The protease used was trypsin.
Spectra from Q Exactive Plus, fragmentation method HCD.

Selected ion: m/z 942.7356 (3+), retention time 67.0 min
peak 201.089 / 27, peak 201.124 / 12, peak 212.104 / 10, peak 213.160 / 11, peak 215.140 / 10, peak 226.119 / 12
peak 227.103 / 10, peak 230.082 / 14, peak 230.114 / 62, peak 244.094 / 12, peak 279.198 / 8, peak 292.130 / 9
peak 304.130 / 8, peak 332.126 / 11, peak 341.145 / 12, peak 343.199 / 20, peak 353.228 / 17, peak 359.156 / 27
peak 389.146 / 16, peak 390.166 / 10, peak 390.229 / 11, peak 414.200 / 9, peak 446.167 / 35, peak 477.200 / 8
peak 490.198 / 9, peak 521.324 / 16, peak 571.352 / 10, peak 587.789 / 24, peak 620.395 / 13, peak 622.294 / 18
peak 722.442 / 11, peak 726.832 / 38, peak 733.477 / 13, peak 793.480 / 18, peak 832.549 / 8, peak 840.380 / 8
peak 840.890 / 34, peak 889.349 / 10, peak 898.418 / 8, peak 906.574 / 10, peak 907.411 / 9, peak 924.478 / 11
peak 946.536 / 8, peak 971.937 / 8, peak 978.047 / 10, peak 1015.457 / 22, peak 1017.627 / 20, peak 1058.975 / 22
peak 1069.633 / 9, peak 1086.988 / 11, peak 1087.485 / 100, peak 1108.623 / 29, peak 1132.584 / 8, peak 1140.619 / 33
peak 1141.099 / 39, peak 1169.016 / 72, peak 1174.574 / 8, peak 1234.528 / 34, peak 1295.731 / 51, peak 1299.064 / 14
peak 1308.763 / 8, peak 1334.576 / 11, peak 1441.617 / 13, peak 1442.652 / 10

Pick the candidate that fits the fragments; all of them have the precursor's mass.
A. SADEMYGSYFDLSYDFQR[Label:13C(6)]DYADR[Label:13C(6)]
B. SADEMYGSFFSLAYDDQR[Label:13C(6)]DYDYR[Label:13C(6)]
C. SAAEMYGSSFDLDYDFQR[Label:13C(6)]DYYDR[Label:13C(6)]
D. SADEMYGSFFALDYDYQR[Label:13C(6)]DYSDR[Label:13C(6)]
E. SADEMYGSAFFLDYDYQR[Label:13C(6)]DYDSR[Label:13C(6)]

Answer C: SAAEMYGSSFDLDYDFQR[Label:13C(6)]DYYDR[Label:13C(6)]. b and y ions with a match: 1 for A, 3 for B, 16 for C, 1 for D and 1 for E.

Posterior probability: 0.99
Labelled peaks: int. AE 201.089; b3-H2O+ 212.104; b3+ 230.114; int. AEM 332.126; b4-H2O+ 341.145; b4+ 359.156; b5+ 490.198; y8++ 587.789; y4+ 622.294; y10++ 726.832; y12++ 840.890; y14++ 971.937; y15++ 1015.457; y16++ 1058.975; y17++ 1087.485; y18++ 1169.016; y8+ 1174.574; y19++ 1234.528; y20++ 1299.064; y21++ 1334.576